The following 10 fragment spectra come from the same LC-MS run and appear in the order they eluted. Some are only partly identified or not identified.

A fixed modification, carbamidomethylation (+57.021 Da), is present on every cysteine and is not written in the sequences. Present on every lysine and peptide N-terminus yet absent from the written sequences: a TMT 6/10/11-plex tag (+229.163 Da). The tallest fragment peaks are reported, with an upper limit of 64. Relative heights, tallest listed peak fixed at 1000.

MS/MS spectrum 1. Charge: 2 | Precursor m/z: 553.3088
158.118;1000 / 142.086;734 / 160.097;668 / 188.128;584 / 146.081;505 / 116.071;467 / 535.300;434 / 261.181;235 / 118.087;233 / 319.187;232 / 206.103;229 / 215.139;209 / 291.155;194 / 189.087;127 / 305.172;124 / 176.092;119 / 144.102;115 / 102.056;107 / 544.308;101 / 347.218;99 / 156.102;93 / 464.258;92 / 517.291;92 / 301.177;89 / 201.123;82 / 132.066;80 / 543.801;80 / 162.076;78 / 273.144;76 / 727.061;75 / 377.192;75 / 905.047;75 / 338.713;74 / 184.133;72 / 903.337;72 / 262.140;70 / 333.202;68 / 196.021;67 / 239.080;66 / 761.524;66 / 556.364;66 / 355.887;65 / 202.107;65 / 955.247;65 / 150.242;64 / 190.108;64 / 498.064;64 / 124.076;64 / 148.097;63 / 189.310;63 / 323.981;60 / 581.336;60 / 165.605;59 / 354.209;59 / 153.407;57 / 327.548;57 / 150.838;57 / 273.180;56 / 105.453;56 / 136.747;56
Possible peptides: no confident match

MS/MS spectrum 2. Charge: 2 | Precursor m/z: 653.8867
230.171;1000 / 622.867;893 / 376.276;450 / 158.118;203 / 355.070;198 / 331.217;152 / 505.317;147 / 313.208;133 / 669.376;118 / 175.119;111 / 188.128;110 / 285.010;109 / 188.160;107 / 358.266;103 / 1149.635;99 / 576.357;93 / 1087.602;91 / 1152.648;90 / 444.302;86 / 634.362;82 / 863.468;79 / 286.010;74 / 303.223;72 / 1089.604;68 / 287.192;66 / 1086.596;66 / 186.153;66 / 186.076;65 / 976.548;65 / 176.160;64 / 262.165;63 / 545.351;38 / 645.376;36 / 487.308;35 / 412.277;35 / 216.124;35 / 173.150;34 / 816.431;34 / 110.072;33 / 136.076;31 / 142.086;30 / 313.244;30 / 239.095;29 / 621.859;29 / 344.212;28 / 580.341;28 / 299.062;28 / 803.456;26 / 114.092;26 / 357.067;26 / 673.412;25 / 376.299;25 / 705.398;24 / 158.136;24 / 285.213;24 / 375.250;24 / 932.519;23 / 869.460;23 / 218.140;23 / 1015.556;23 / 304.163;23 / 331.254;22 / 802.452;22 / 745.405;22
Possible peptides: {"TLTQEEK": 0.99}
Backbone bonds with an ion: 6 of 6
From protein: tRNA (guanine(10)-N(2))-methyltransferase TRMT11 (Trmt11, Q9CWH5)
Residues: 118-124
Taxon: Mus musculus
Explained peaks:
230.171  intact tag
376.276  y1
331.217  b1
505.317  y2
358.266  y1-H2O
444.302  b2
634.362  y3
863.468  y5
303.223  a1
976.548  y6
545.351  b3
645.376  prec-NH3(2+)
487.308  y2-H2O
673.412  b4
802.452  b5

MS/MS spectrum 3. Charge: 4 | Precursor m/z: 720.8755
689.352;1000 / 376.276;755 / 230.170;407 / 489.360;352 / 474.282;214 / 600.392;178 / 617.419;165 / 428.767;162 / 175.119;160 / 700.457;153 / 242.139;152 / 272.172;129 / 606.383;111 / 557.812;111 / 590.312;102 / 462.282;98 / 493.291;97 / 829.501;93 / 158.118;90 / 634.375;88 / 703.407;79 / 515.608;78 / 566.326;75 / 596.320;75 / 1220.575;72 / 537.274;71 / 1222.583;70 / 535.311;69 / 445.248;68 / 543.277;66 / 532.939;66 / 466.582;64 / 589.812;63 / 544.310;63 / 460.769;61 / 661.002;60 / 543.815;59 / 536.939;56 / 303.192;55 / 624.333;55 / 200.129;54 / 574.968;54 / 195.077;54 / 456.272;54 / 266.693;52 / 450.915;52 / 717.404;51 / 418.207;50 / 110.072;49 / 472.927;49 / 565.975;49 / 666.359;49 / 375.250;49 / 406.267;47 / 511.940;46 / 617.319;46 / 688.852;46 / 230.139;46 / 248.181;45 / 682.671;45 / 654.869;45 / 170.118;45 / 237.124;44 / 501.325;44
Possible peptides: not identified

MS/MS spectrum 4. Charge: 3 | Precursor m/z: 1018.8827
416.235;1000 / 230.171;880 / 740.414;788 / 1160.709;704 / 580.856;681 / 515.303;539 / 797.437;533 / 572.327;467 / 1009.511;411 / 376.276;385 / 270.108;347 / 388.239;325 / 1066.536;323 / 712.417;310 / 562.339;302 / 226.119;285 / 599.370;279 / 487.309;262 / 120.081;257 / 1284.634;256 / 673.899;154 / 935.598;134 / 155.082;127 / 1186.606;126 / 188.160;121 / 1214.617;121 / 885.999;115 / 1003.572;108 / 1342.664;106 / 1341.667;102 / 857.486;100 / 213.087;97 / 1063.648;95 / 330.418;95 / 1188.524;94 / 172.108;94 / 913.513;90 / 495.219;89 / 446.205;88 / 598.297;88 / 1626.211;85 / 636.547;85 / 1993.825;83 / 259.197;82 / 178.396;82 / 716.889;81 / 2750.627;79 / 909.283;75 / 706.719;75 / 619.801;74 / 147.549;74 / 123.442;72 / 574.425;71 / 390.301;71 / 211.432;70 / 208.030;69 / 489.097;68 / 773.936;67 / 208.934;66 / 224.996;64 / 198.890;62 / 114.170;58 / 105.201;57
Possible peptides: unassigned

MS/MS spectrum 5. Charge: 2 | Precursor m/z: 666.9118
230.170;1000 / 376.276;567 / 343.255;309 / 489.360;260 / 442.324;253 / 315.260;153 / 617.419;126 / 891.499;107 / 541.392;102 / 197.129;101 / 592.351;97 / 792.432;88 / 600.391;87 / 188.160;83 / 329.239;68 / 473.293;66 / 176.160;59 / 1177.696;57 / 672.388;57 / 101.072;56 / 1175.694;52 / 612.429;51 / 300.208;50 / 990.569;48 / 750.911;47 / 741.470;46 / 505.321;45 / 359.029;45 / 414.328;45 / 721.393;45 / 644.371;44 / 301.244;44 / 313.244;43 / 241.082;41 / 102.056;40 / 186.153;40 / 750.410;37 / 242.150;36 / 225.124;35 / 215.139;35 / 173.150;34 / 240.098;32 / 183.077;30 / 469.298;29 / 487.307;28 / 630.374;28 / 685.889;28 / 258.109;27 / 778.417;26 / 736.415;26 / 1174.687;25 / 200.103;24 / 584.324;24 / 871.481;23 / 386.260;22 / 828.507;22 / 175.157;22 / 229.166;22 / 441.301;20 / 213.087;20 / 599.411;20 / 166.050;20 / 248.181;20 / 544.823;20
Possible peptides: {"LVVAESEK": 0.95}
Backbone bonds with an ion: 7 of 7
From protein: Nuclear mitotic apparatus protein 1 (Numa1, E9Q7G0)
Residues: 1250-1257
Taxon: Mus musculus
Explained peaks:
230.170  intact tag
376.276  y1
343.255  b1
442.324  b2
315.260  a1
891.499  y6
541.392  b3
592.351  y3
792.432  y5
612.429  b4
990.569  y7
741.470  b5
505.321  y2
414.328  a2
721.393  y4
102.056  Imm-E
487.307  y2-H2O
828.507  b6

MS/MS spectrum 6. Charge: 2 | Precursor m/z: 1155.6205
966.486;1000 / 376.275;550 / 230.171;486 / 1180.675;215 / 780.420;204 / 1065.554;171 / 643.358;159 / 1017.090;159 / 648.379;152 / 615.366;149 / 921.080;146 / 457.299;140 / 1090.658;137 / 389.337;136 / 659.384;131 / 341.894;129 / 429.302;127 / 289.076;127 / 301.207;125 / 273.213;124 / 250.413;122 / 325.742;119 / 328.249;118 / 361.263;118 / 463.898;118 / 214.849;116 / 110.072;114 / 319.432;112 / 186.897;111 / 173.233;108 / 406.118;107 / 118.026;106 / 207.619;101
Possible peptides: no confident match

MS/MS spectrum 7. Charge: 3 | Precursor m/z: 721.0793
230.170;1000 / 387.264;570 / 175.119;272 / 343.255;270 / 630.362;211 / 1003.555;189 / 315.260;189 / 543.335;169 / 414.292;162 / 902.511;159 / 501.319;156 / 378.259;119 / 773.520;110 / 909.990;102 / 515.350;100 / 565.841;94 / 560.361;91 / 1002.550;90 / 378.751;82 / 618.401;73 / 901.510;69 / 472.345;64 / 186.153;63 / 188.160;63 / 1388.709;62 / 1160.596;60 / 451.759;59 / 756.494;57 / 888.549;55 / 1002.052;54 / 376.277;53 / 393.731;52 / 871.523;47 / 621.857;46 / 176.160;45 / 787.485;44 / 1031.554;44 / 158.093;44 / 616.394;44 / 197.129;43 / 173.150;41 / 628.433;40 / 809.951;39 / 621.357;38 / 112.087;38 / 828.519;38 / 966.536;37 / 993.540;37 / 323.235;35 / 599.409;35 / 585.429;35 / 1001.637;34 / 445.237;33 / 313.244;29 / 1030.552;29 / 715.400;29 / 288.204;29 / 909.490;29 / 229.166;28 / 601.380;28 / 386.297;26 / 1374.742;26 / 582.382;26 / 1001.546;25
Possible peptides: {"ENAAM(ox)RLELDALRGK": 0.65}
Explained peaks:
230.170  intact tag
387.264  y5(2+)
1003.555  a7
501.319  y7(2+)
773.520  y5
565.841  y8(2+)
378.751  y5-NH3(2+)
1388.709  b10
1160.596  b8
756.494  y5-NH3
888.549  y6
376.277  y1
871.523  y6-NH3
1031.554  b7
112.087  Imm-R-NH3
1001.637  y7
715.400  prec-NH3(3+)

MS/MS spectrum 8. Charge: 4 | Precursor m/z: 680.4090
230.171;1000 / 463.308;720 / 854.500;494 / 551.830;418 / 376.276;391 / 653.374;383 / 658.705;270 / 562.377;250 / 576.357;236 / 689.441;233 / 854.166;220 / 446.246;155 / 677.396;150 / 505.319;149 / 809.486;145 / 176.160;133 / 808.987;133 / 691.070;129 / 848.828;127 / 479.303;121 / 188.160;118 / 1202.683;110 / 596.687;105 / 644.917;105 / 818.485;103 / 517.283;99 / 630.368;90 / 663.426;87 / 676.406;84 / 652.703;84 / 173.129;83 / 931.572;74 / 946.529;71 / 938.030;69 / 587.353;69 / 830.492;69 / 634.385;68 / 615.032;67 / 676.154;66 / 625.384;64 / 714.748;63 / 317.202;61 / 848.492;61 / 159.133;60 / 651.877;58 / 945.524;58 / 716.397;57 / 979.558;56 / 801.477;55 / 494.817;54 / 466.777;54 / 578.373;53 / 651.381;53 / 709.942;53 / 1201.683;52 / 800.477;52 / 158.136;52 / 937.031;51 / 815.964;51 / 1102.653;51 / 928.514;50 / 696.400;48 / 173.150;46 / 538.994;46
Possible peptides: unknown

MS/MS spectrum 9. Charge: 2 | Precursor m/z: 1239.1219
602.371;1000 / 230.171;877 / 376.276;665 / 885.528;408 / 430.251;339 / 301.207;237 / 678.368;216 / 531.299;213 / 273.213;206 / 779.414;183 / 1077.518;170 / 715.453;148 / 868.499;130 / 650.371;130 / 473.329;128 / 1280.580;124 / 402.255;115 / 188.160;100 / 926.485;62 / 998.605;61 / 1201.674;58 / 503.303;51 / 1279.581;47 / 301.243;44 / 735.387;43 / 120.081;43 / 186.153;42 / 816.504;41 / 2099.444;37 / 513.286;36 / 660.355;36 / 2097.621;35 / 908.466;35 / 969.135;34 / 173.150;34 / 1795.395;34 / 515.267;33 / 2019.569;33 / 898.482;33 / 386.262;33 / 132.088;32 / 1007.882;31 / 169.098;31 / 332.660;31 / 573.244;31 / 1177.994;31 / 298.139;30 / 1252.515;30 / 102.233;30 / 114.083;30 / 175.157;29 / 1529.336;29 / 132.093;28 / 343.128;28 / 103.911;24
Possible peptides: no reliable match

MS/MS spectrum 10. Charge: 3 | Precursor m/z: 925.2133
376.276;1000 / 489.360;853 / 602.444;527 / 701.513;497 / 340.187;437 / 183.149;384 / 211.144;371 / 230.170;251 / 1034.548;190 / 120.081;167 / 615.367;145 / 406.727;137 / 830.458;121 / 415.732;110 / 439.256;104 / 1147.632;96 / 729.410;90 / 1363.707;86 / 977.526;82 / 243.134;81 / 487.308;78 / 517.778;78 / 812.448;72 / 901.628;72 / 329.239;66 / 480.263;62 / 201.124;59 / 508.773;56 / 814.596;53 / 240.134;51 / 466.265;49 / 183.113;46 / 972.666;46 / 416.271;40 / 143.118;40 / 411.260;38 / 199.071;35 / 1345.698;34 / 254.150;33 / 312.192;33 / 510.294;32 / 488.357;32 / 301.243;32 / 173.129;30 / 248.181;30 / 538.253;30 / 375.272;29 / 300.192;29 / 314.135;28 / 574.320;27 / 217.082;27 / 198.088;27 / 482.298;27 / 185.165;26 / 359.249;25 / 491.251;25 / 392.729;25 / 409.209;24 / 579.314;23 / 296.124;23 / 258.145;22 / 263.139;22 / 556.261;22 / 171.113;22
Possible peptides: {"VSAQNTFGISEPLEVASIVIIK": 0.99}
Backbone bonds with an ion: 17 of 21
From protein: Titin (Ttn, A2ASS6)
Residues: 32587-32608
Taxon: Mus musculus
Explained peaks:
376.276  y1
489.360  y2
602.444  y3
701.513  y4
340.187  int. EPL
183.149  int. PL-CO
211.144  int. PL
230.170  intact tag
1034.548  b8
120.081  Imm-F
615.367  b4
830.458  b6
439.256  int. PLEV
1147.632  b9
729.410  b5
1363.707  b11
977.526  b7
243.134  int. LE
487.308  b3
812.448  b6-H2O
901.628  y6
329.239  b1
201.124  int. IS
814.596  y5
240.134  int. GIS-H2O
183.113  int. IS-H2O
972.666  y7
416.271  b2
143.118  int. GI-CO
199.071  int. SE-H2O
1345.698  b11-H2O
510.294  int. PLEVA
301.243  a1
173.129  int. IS-CO
300.192  int. SIV
314.135  int. SEP
217.082  int. SE
359.249  y1-NH3
296.124  int. SEP-H2O
258.145  int. GIS
171.113  int. GI

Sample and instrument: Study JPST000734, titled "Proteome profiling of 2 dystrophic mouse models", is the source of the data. The sample was prepared from Mus musculus. Proteome profiling of tibialis anterior muscle from wild-type C57BL/6 mice and two dystrophin-deficient Duchenne muscular dystrophy models (mdx and mdx52) at three ages, with three mice per group. Each age was analysed as one TMT10 set containing all three genotypes, then fractionated by peptide isoelectric focusing. Conditions of this sample: strain: C57BL/6 background; material: tibialis anterior muscle; health: mixed: healthy and Duchenne muscular dystrophy models; time: 80 weeks of age; multiplexed genotypes: wild type, mdx, mdx52 (3 mice each); fraction: IEF fraction 58. The proteins underwent trypsin digestion. Mass spectrometer: Q Exactive. Fragmentation method: HCD.